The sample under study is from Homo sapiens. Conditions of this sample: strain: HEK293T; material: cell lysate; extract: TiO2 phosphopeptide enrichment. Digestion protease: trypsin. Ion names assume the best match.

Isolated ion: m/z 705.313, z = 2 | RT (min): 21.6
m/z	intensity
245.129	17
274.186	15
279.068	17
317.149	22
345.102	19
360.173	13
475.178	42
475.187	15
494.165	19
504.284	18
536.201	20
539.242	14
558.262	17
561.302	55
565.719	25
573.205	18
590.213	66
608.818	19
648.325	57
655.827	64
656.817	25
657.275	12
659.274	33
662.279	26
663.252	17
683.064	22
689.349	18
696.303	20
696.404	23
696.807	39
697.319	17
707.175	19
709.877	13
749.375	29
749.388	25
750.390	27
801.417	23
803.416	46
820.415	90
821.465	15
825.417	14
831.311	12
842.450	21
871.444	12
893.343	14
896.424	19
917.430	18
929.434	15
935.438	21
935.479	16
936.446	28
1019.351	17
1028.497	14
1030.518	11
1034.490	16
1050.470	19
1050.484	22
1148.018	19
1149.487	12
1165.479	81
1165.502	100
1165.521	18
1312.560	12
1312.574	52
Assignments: b2 at 245.129, y2 at 274.186, b4 at 475.178, y4 at 504.284, y5 at 561.302, b5 at 590.213, y6 at 648.325, p-H2O++ at 696.303, p-NH3++ at 696.807, y7 at 749.375, y8 at 820.415, b8-H2O at 831.311, y9-H2O at 917.430, y9 at 935.438, y10 at 1050.470, y11 at 1165.502, y12 at 1312.560
Ranking:
1. PFDDDATSGTEVR (0.99)
Mods: none
Monoisotopic mass: 1408.6107 Da
Bond coverage: 10 of 12
Protein's organism: Homo sapiens
Order not shown by the fragments: T10-E11, V12-R13